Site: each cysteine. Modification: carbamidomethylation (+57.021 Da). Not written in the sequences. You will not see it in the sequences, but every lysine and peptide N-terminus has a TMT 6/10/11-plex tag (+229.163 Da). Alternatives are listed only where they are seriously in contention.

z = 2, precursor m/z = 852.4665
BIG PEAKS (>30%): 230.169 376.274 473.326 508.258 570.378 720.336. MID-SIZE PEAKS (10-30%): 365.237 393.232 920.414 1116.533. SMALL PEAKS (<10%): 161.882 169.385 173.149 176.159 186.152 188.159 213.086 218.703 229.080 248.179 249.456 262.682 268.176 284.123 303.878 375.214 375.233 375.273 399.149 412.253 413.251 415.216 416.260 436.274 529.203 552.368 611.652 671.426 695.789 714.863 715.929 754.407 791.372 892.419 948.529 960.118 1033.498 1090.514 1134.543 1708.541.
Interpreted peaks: y1 +K (376.274), y2 +P (473.326), y3 +P (570.378), y4 +T (671.426), b1 +Y (393.232), b2 +D (508.258), b4 +PD (720.336), b5 +A (791.372), b6 +E (920.414), b7 +L (1033.498), b8 +T (1134.543), y3-H2O (552.368), b8-H2O (1116.533), a1 (365.237), a6 (892.419), internal DP (213.086), internal PDA (284.123), internal DPDA (399.149), internal AELT (415.216), tag ion (230.169)
Call: YDPDAELTPPK 99%
PTMs: only the fixed ones | Elemental formula: C72[13C]8H124N14[15N]2O24 | Precursor neutral mass: 1702.918 Da

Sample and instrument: Digestion of the proteins employed trypsin. Acquisition was done on Q Exactive HF. Processing: isotope clusters collapsed and converted to charge 1; other peaks left as measured.